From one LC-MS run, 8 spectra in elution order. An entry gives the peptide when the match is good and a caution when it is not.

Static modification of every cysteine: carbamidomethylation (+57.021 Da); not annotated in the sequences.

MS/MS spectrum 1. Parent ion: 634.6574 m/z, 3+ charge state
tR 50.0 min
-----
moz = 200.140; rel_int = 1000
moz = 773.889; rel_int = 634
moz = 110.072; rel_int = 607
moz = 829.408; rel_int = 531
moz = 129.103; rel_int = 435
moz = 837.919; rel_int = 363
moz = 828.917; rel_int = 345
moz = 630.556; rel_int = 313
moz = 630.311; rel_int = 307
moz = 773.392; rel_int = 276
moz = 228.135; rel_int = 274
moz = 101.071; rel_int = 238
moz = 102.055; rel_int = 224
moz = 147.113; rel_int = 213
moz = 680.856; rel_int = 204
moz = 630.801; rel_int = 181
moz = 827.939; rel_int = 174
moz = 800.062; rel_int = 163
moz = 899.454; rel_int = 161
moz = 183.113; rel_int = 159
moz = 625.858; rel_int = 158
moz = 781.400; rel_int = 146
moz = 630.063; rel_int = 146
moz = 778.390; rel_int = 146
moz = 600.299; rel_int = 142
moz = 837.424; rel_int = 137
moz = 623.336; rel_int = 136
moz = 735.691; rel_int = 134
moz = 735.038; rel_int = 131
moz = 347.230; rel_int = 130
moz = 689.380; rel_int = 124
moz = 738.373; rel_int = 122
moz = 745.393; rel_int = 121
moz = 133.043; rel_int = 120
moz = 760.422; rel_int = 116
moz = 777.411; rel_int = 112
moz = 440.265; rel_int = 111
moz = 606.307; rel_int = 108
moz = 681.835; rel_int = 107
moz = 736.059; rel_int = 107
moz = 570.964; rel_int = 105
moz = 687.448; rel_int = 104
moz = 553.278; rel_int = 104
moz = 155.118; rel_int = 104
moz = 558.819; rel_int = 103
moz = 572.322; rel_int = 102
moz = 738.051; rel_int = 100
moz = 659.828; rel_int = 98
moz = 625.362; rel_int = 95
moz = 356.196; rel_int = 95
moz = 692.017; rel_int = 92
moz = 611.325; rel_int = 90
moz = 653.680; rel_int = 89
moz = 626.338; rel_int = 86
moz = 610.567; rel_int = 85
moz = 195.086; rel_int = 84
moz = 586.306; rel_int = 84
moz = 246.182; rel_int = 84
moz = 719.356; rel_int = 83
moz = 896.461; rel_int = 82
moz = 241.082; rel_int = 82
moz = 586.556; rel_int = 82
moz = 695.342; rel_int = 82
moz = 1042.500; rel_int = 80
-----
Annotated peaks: 147.113 = y1+ +K; 246.182 = y2+ +V; 347.230 = y3+ +T; 687.448 = y7+; 558.819 = y11++; 623.336 = y12++ +E; 680.856 = y13++ +N[Deamidated]; 773.889 = y15++ +GE; 837.919 = y16++ +Q; 228.135 = b2+ +NL; 356.196 = b3+ +Q; 129.103 = y1-H2O+; 828.917 = y16-H2O++; 829.408 = y16-NH3++; 200.140 = a2+; 101.071 = imm Q; 102.055 = imm E
Match: NLQGEN[Deamidated]EGEDKGAIVTVK
Estimated probability: 0.95
Calculated mass: 1900.9378 Da

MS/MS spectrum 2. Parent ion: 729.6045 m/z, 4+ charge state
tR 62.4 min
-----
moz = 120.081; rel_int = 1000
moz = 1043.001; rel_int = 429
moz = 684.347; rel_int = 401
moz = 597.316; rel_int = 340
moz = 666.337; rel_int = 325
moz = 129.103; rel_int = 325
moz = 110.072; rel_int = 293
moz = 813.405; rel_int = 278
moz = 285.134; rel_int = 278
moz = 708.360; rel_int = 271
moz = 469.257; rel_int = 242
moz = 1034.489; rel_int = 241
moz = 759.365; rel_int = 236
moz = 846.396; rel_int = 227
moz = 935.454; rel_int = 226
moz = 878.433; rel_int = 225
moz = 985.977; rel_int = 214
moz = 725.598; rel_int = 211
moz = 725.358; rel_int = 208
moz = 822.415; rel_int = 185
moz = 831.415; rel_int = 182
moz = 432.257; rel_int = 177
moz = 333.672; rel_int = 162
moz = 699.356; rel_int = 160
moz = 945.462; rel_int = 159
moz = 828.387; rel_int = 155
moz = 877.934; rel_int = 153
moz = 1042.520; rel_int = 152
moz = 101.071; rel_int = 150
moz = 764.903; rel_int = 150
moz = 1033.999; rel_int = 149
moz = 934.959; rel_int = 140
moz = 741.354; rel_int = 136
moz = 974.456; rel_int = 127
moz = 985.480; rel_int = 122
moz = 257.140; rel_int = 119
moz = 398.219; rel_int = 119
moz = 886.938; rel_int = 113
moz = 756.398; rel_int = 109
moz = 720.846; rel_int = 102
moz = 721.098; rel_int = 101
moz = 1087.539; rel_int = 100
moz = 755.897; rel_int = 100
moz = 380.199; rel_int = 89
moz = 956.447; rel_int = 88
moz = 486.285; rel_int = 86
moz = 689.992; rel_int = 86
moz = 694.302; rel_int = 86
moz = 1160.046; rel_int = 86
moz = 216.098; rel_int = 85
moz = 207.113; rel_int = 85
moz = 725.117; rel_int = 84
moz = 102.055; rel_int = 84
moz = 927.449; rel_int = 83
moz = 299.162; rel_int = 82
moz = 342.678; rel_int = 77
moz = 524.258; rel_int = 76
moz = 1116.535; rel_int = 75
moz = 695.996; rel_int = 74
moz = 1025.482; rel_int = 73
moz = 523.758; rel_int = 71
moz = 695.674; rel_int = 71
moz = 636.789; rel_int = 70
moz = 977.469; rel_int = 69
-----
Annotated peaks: 432.257 = y3+ +ERK; 759.365 = y6+ +PDD; 846.396 = y7+ +S; 974.456 = y8+ +Q; 1087.539 = y9+ +L; 708.360 = y12++ +AEK; 764.903 = y13++ +I; 822.415 = y14++ +D; 886.938 = y15++ +E; 935.454 = y16++ +N[Ammonia-loss]; 985.977 = y17++ +T; 1043.001 = y18++ +N; 1116.535 = y19++ +F; 1160.046 = y20++ +S; 285.134 = b2+ +HF; 398.219 = b3+ +L; 469.257 = b4+ +A; 597.316 = b5+ +Q; 299.162 = b5++; 684.347 = b6+ +S; 342.678 = b6++; 831.415 = b7+ +F; 945.462 = b8+ +N; 523.758 = b9++ +T; 636.789 = b11++ +N[Ammonia-loss]E; 694.302 = b12++ +D; 129.103 = y1-H2O+; 741.354 = y6-H2O+; 828.387 = y7-H2O+; 956.447 = y8-H2O+; 699.356 = y12-H2O++; 755.897 = y13-H2O++; 756.398 = y13-NH3++; 877.934 = y15-H2O++; 878.433 = y15-NH3++; 1034.489 = y18-NH3++; 666.337 = b6-H2O+; 333.672 = b6-H2O++; 813.405 = b7-H2O+; 927.449 = b8-H2O+; 257.140 = a2+; 216.098 = QS internal; 101.071 = imm Q; 102.055 = imm E; 110.072 = imm H; 120.081 = imm F; 524.258 = b9++ isotope
Match: HFLAQSFNTN[Ammonia-loss]EDIAEKLQSPDDERK
Estimated probability: 0.90
Calculated mass: 2914.3733 Da

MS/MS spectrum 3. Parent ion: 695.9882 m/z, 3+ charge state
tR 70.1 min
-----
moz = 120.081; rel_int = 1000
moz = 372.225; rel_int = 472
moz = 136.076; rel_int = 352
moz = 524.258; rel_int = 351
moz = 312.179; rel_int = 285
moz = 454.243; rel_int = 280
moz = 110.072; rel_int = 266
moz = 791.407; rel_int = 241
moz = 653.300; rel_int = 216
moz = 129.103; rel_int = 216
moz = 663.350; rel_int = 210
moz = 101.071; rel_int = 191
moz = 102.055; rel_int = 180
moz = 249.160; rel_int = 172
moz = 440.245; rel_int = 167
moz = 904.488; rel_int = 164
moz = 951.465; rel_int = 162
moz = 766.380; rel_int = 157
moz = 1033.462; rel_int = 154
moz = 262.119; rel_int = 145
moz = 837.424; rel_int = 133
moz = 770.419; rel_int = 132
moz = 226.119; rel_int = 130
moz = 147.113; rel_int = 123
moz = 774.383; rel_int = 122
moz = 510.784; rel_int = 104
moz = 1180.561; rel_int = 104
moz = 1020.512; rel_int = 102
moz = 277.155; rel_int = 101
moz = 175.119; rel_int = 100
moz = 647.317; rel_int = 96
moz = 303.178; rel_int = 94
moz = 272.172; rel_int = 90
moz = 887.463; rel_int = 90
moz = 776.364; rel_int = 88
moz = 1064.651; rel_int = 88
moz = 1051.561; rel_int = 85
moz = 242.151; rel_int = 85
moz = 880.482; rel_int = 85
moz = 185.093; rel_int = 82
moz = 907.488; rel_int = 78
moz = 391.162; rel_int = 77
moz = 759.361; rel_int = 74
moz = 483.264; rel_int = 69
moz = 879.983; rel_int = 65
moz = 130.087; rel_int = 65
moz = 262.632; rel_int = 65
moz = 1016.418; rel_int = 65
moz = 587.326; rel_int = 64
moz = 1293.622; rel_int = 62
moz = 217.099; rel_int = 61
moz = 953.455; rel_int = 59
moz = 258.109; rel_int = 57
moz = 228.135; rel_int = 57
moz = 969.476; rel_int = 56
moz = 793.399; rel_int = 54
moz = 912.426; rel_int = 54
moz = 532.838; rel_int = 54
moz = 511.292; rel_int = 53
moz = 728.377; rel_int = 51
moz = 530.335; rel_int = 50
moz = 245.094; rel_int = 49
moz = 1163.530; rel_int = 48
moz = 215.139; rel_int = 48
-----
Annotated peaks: 175.119 = y1+ +R; 312.179 = y2+ +H; 524.258 = y4+ +PD; 262.632 = y4++; 653.300 = y5+ +E; 766.380 = y6+ +L; 837.424 = y7+ +A; 951.465 = y8+ +N; 1293.622 = y11+ +N[Deamidated]NL; 647.317 = y11++; 912.426 = y15++; 262.119 = b2+ +FN; 391.162 = b3+ +E; 245.094 = b2-NH3+; 101.071 = imm Q; 102.055 = imm E; 110.072 = imm H; 120.081 = imm F
Match: FNECQLN[Deamidated]NLNALEPDHR isolated at M+1
Estimated probability: 0.90
Calculated mass: 2083.9382 Da

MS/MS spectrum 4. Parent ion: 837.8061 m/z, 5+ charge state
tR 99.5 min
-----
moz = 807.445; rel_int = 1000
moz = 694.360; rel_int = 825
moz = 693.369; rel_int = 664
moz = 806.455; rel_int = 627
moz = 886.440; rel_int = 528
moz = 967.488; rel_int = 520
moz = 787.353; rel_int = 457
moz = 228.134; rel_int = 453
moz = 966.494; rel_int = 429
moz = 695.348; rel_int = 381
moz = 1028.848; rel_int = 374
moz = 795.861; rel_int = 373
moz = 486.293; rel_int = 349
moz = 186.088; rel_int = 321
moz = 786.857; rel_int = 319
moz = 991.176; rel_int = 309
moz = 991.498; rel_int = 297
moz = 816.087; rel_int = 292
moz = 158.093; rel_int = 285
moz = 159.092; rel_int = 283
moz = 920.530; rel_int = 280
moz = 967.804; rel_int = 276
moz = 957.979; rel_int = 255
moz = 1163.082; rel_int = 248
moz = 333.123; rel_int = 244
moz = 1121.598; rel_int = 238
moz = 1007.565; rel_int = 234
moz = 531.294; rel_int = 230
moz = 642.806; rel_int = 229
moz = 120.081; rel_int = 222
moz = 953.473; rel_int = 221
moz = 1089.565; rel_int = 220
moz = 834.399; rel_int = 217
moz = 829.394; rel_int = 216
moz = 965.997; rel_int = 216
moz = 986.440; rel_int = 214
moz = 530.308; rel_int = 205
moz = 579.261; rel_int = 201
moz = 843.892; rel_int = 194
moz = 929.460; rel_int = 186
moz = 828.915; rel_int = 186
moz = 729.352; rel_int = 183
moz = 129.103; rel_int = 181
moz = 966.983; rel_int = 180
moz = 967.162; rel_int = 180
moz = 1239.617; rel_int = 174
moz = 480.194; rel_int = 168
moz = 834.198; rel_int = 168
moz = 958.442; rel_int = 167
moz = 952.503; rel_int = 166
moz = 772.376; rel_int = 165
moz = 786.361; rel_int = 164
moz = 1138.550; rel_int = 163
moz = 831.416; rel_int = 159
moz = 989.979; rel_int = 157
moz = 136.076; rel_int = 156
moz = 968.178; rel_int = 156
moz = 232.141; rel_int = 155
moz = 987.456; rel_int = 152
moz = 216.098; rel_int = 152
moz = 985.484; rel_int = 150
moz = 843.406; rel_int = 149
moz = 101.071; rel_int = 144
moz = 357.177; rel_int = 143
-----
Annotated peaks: 486.293 = y4+; 952.503 = y8+; 1138.550 = y9+ +W; 1239.617 = y10+ +T; 816.087 = y21+++; 967.488 = y25+++; 991.176 = y26+++ +A; 228.134 = b2+ +LN; 357.177 = b3+ +E; 986.440 = b8+; 129.103 = y1-H2O+; 958.442 = a8+; 834.198 = prec-NH3^5; 101.071 = imm Q; 159.092 = imm W; 834.399 = prec-NH3^5 isotope
Match: LNECQLNNLNALEPDHRVESEGGLIQ[Deamidated]TWNSQHPELK isolated at M+1
Estimated probability: 0.20
Alternatives: LNECQLNNLN[Deamidated]ALEPDHRVESEGGLIQTWNSQHPELK isolated at M+1, probability 0.15; LNECQLNNLN[Deamidated]ALEPDHRVESEGGLIQ[Deamidated]TWNSQHPELK, probability 0.10; another sequence or form, probability 0.55

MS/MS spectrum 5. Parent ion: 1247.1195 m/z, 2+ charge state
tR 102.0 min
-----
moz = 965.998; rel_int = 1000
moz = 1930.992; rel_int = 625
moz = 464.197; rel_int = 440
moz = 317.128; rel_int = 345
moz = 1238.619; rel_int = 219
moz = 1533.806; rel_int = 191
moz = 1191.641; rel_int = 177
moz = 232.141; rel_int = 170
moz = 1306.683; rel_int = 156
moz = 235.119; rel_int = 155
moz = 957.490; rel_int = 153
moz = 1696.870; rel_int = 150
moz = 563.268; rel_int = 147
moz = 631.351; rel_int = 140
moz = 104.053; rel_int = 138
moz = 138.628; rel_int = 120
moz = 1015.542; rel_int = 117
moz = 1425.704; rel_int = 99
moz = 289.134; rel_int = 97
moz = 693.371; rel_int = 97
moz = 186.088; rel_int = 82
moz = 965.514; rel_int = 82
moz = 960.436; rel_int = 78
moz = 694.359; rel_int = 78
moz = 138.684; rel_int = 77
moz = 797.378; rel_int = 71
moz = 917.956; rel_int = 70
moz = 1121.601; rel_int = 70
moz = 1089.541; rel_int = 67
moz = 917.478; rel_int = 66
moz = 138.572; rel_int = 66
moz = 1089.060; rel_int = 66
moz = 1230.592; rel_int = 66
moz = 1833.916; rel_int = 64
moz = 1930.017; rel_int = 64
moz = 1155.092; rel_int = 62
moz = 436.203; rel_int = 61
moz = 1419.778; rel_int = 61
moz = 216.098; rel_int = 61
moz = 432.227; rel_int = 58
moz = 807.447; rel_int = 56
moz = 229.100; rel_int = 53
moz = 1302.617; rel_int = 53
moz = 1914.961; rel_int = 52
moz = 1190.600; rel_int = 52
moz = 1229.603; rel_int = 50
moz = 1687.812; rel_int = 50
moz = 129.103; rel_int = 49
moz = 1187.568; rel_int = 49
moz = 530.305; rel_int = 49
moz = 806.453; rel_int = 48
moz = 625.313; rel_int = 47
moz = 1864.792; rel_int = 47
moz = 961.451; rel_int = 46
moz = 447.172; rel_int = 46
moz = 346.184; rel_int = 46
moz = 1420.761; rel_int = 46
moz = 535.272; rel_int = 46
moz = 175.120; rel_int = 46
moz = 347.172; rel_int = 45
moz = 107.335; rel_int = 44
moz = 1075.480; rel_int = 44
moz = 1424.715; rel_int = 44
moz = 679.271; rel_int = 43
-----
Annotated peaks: 175.120 = y1+ +R; 232.141 = y2+ +G; 346.184 = y3+ +N; 530.305 = y5+ +AL; 693.371 = y6+ +Y; 806.453 = y7+ +I; 1191.641 = y11+; 1306.683 = y12+ +N[Deamidated]; 1419.778 = y13+ +L; 1533.806 = y14+ +N; 1696.870 = y15+ +Y; 1833.916 = y16+ +H; 917.478 = y16++; 1930.992 = y17+ +P; 965.998 = y17++; 1015.542 = y18++ +V; 1089.060 = y19++ +F; 186.088 = b2+ +NA; 317.128 = b3+ +M; 464.197 = b4+ +F; 563.268 = b5+ +V; 797.378 = b7+ +PH; 960.436 = b8+ +Y; 1187.568 = b10+ +NL; 1302.617 = b11+ +N[Deamidated]; 1687.812 = b15+; 957.490 = y17-NH3++; 447.172 = b4-NH3+; 289.134 = a3+; 436.203 = a4+; 535.272 = a5+; 1238.619 = prec-NH3++; 235.119 = PH internal; 625.313 = PHYNL internal; 104.053 = imm M
Match: NAMFVPHYNLN[Deamidated]ANSIIYALNGR
Estimated probability: 0.90
Alternatives: NAMFVPHYNLNAN[Deamidated]SIIYALNGR, probability 0.10
Calculated mass: 2492.2271 Da

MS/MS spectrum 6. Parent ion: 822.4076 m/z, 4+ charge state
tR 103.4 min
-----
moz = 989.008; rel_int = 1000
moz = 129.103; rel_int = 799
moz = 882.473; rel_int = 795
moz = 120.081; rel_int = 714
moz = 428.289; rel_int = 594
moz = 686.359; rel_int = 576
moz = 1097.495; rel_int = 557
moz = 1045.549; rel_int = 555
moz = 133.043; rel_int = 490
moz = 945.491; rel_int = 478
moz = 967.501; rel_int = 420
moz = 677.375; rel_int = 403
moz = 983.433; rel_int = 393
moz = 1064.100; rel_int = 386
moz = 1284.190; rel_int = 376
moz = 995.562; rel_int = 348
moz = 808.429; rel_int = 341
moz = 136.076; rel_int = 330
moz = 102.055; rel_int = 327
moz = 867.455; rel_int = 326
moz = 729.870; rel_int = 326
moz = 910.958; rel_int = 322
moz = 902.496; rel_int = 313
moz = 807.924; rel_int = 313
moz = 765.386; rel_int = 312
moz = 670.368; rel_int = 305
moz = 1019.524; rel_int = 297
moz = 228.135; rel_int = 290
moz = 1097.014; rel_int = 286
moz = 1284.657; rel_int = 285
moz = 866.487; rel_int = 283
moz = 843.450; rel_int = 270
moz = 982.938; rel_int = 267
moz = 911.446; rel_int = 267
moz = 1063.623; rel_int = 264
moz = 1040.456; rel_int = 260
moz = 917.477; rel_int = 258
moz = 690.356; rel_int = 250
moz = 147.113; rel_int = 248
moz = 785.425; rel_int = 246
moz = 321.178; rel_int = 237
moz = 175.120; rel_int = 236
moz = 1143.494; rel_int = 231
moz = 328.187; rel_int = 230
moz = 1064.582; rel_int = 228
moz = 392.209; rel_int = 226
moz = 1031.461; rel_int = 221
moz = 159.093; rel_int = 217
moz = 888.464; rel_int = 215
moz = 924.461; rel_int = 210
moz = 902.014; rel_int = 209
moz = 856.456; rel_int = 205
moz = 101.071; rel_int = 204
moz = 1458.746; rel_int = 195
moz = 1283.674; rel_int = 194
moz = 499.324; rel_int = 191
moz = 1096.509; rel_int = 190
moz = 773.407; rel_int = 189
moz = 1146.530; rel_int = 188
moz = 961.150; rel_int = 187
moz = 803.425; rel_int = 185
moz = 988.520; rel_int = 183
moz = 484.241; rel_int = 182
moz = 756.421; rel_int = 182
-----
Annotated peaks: 147.113 = y1+ +K; 321.178 = y3+ +SS; 484.241 = y4+ +Y; 1143.494 = y9+; 982.938 = y16++; 1146.530 = y19++ +VDL; 686.359 = b6+; 882.473 = b8+ +PV; 995.562 = b9+ +L; 129.103 = y1-H2O+; 765.386 = b7-H2O+; 101.071 = imm Q; 102.055 = imm E; 133.043 = imm C(cam); 136.076 = imm Y; 159.093 = imm W; 983.433 = y16++ isotope
Match: TPLM[Oxidation]QVPVLVDLN[Deamidated]GNHLWVNCEQQYSSK
Estimated probability: 0.40
Alternatives: TP[Oxidation]LMQVPVLVDLN[Deamidated]GNHLWVNCEQQYSSK, probability 0.30; TPLM[Oxidation]QVPVLVDLNGN[Deamidated]HLWVNCEQQYSSK, probability 0.10; another sequence or form, probability 0.20

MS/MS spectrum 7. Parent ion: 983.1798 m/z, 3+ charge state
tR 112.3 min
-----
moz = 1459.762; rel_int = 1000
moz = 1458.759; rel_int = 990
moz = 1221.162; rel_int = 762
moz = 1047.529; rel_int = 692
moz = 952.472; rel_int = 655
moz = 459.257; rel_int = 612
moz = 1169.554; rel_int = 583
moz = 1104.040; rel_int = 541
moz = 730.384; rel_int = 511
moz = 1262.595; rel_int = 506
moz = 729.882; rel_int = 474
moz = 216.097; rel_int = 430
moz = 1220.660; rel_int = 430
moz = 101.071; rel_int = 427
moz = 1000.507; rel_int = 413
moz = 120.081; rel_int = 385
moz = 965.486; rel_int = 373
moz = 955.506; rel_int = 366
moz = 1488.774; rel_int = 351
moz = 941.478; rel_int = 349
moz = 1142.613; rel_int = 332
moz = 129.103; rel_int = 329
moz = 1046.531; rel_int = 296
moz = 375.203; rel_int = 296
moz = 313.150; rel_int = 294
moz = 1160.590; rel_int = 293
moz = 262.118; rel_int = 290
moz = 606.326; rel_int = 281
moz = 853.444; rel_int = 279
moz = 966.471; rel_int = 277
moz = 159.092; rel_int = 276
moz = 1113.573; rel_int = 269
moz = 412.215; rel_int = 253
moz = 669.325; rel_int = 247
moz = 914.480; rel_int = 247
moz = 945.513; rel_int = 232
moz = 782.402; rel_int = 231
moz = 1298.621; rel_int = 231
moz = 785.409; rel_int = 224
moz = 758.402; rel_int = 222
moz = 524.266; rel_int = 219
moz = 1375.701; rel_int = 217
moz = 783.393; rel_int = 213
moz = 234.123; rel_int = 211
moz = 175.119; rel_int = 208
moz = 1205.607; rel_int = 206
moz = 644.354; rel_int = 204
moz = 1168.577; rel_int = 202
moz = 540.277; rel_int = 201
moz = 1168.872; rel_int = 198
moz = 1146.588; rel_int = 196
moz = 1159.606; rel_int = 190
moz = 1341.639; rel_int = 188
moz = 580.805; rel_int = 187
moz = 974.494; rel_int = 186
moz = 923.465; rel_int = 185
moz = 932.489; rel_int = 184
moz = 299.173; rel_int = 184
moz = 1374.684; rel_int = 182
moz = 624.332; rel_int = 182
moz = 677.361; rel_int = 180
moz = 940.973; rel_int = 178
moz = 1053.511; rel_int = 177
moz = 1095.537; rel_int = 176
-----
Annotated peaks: 459.257 = y5+; 606.326 = y6+ +F; 677.361 = y7+ +A; 1458.759 = y14+; 729.882 = y14++; 262.118 = b2+ +NF; 375.203 = b3+ +L; 524.266 = b10++; 1160.590 = b11+ +I; 580.805 = b11++; 1375.701 = b13+ +SQ; 1488.774 = b14+ +I; 129.103 = y1-H2O+; 941.478 = b18-H2O++; 234.123 = a2+; 216.097 = AGS internal; 313.150 = PSQ internal; 540.277 = PSQVQ internal; 669.325 = PSQVQE internal; 101.071 = imm Q; 120.081 = imm F; 730.384 = y14++ isotope; 1459.762 = y14+ isotope
Match: NFLAGSKDN[Deamidated]VISQIPSQVQELAFPGSAK isolated at M+1
Estimated probability: 0.85
Alternatives: another sequence or form, probability 0.15
Calculated mass: 2945.5135 Da

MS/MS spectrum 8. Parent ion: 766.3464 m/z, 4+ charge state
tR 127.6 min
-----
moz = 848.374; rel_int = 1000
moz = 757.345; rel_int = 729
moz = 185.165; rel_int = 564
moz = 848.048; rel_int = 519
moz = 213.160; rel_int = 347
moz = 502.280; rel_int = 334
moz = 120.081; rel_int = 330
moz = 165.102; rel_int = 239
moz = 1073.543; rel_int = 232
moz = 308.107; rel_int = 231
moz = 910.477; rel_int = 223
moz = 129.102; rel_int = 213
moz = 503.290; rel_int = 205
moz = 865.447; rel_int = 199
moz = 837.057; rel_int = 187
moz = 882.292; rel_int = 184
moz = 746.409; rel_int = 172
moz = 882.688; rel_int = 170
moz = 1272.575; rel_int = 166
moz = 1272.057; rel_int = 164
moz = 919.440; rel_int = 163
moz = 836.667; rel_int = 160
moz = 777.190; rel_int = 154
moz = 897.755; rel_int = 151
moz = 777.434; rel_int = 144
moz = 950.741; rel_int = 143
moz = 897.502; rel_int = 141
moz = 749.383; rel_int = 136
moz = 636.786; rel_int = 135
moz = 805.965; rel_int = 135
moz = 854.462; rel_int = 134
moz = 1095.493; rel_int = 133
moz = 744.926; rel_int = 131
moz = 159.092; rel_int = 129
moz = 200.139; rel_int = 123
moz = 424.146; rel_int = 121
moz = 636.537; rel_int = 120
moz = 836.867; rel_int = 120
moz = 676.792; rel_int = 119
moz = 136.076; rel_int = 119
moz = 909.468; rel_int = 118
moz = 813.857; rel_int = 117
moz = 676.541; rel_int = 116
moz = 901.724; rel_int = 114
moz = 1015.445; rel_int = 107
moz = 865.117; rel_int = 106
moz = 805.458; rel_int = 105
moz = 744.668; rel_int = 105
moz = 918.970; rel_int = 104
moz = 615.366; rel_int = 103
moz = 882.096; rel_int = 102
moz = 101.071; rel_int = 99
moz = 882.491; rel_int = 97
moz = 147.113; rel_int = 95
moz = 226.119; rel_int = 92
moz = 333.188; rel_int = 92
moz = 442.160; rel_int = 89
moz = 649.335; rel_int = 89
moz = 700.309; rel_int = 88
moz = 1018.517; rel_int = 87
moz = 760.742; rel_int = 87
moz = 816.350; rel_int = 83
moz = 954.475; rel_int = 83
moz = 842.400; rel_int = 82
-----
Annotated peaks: 333.188 = y3+ +GTR; 700.309 = y6+ +HDD; 1015.445 = y9+ +SID; 848.048 = y23+++; 213.160 = b2+ +LV; 816.350 = b14-NH3++; 185.165 = a2+; 101.071 = imm Q; 120.081 = imm F
Match: LVFCPQQAEDDKCGDIGISIDHDDGTR isolated at M+1
Estimated probability: 0.15
Alternatives: LVFCPQ[Deamidated]QAEDDKCGDIGISIDHDDGTR, probability 0.10; LVFCPQQ[Deamidated]AEDDKCGDIGISIDHDDGTR, probability 0.10; another sequence or form, probability 0.65

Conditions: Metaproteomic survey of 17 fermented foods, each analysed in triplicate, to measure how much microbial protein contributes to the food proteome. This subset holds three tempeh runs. Sample details: material: tempeh; extract: SDS lysate, S-Trap tryptic peptides. Protein digestion was performed with trypsin. Setup: Orbitrap Exploris 480, HCD.